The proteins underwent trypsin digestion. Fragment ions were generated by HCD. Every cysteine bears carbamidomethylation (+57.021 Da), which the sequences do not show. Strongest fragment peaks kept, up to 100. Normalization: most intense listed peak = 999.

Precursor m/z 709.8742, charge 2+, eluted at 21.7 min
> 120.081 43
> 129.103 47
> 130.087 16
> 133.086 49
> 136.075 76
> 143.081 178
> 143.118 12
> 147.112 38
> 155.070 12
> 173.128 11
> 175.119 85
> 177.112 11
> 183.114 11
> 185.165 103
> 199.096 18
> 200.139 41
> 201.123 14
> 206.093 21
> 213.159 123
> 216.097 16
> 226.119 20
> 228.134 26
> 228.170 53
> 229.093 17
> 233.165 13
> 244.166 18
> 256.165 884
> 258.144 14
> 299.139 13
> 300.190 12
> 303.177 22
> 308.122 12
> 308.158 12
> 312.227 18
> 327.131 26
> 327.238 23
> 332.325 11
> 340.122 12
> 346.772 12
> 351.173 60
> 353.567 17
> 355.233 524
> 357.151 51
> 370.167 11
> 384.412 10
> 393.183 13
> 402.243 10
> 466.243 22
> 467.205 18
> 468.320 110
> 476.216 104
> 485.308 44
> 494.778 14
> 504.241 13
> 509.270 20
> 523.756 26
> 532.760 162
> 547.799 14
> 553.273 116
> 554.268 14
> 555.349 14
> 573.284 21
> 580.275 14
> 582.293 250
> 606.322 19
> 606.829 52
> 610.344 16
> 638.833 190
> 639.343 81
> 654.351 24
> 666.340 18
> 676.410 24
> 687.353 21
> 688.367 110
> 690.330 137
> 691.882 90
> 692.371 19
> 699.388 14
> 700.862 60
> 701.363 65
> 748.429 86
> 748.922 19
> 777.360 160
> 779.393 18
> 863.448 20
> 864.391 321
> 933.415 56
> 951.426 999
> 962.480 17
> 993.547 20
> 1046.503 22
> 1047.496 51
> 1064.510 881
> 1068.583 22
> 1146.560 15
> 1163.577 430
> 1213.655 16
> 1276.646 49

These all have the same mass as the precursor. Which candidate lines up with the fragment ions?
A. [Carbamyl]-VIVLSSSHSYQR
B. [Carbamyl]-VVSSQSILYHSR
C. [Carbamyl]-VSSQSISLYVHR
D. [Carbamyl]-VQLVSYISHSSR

A, that is, [Carbamyl]-VIVLSSSHSYQR. The b and y ions that match come to 19 for A, 4 for B, 4 for C and 5 for D.

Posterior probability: 0.99
Ions assigned:
175.119: y_1
303.177: y_2
466.243: y_3
553.273: y_4
690.330: y_5
777.360: y_6
864.391: y_7
951.426: y_8
476.216: y_8(2+)
1064.510: y_9
532.760: y_9(2+)
1163.577: y_10
582.293: y_10(2+)
638.833: y_11(2+)
143.081: b_1
256.165: b_2
355.233: b_3
468.320: b_4
555.349: b_5
933.415: y_8-18
1046.503: y_9-18
523.756: y_9-18(2+)
1146.560: y_10-17
573.284: y_10-18(2+)
228.170: a_2
327.238: a_3
700.862: precursor-18(2+)
701.363: precursor-17(2+)
173.128: int. LS-28
183.114: int. LS-18
185.165: int. IV-28
201.123: int. LS
213.159: int. IV
300.190: int. VLS
136.075: Imm-Y